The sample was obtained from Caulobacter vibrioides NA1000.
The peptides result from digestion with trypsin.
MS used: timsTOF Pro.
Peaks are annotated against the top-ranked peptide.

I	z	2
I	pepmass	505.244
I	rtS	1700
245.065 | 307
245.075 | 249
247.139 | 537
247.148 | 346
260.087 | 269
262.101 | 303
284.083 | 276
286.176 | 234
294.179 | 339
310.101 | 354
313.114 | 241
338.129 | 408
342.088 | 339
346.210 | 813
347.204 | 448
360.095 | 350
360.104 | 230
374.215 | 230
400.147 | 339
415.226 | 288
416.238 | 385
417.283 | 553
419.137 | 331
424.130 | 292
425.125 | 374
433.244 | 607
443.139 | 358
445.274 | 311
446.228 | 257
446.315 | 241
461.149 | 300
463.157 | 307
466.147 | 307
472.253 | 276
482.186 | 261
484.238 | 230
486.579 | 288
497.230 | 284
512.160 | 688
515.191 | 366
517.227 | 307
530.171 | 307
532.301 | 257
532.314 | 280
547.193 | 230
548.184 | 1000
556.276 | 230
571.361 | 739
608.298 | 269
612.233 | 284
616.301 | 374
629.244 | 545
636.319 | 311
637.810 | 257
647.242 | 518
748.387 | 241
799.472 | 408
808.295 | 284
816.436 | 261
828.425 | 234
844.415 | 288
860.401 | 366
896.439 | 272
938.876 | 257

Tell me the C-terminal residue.
Glutamate, i.e. E.

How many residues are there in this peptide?
It contains 9 residues.

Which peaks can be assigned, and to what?
y2 +NE (262.101) | b2 +VF (247.148) | b3 +V (346.210) | b4 +V (445.274) | b5 +S (532.314) | b7 +TD (748.387) | y2-NH3 (245.075) | y3-NH3 (360.104) | y4-NH3 (461.149) | y5-H2O (547.193) | y5-NH3 (548.184) | y6-NH3 (647.242) | b8-H2O (844.415) | a4 (417.283) | int(VVS) (286.176) | int(FVVS) (433.244)

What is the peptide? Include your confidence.
VFVVSTDNE - 98%

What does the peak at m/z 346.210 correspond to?
The peak at m/z 346.210 is the ion b3, which here means the first 3 residues (VFV), charge 1+.